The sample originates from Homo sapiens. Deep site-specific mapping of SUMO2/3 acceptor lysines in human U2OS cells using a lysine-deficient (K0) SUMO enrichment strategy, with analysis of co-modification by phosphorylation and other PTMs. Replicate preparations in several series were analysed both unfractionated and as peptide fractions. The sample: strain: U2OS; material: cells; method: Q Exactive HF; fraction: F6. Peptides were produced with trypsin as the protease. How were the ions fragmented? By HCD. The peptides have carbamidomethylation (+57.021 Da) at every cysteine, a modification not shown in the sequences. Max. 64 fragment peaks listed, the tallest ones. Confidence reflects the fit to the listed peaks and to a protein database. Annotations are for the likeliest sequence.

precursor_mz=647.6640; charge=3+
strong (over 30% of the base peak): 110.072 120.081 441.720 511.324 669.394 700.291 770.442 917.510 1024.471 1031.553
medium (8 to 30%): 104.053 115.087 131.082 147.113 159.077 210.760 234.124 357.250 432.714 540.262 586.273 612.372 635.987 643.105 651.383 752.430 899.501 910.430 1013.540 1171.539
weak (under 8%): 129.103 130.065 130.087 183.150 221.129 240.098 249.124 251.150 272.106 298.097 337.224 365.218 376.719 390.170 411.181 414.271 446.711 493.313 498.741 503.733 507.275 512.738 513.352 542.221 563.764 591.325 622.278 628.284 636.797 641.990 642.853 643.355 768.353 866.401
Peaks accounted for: y1 +K at 147.113 | y3 +PL at 357.250 | y4 +G at 414.271 | y5 +P at 511.324 | y6 +T at 612.372 | y7 +G at 669.394 | y8 +T at 770.442 | y9 +F at 917.510 | y10 +N at 1031.553 | b2 +GT at 159.077 | b5 +MLH at 540.262 | b6 +C at 700.291 | b8 +PL at 910.430 | b9 +N at 1024.471 | b9^2 at 512.738 | b10 +F at 1171.539 | b10^2 at 586.273 | b11^2 +T at 636.797 | y1-18 at 129.103 | y1-17 at 130.087 | y7-18 at 651.383 | y8-18 at 752.430 | y8-18^2 at 376.719 | y9-18 at 899.501 | y10-18 at 1013.540 | y10-18^2 at 507.275 | b3-18 at 272.106 | b7-18^2 at 390.170 | b8-18^2 at 446.711 | b9-18^2 at 503.733 | b11-17^2 at 628.284 | a2 at 131.082 | precursor-17^3 at 641.990 | internal FT-28 at 221.129 | internal FT at 249.124 | internal LH at 251.150 | internal HC at 298.097 | internal PGPL at 365.218 | internal LHC at 411.181 | internal MLHC at 542.221 | immonium M at 104.053 | immonium H at 110.072 | immonium F at 120.081
Candidate sequences: {"GTMLHCPLNFTGTPGPLK": 0.99}
Mods: only the fixed ones; Backbone bonds with an ion: 12 of 17; Taxon: Homo sapiens; Measured neutral mass: 1939.970 Da